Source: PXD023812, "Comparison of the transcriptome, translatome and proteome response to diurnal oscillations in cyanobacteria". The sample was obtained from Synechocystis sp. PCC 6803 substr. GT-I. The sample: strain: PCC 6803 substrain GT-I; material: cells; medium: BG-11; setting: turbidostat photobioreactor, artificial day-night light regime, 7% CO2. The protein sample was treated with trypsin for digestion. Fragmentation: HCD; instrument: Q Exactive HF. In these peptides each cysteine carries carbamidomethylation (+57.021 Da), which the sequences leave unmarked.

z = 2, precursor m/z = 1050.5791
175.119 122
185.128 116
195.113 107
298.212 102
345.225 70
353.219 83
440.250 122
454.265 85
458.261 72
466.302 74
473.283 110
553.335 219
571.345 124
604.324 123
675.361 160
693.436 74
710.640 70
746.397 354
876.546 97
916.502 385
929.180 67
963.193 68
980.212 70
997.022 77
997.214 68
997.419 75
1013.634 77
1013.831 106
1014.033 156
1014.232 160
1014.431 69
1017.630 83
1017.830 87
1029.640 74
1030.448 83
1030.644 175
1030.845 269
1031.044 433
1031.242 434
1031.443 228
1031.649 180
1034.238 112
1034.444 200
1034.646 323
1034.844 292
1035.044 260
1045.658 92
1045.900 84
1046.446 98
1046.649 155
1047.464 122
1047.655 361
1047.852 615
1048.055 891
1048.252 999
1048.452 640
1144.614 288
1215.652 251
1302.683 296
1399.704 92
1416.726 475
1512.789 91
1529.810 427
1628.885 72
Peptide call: ALLSSVLNSALDGIAAMQAVR
Chance of being right: 0.99
Mods: none
Elemental formula: C90H158N26O29S
Theoretical neutral mass: 2099.1409 Da
Mass error: +1.3 ppm
Measured neutral mass: 2099.144 Da
Assigned peaks: 175.119: y1, 185.128: b2, 298.212: b3, 345.225: y3, 454.265: b5-H2O, 473.283: y4, 553.335: b6-H2O, 571.345: b6, 604.324: y5, 675.361: y6, 746.397: y7, 916.502: y9, 1144.614: y11, 1215.652: y12, 1302.683: y13, 1399.704: y14-NH3, 1416.726: y14, 1512.789: y15-NH3, 1529.810: y15, 1628.885: y16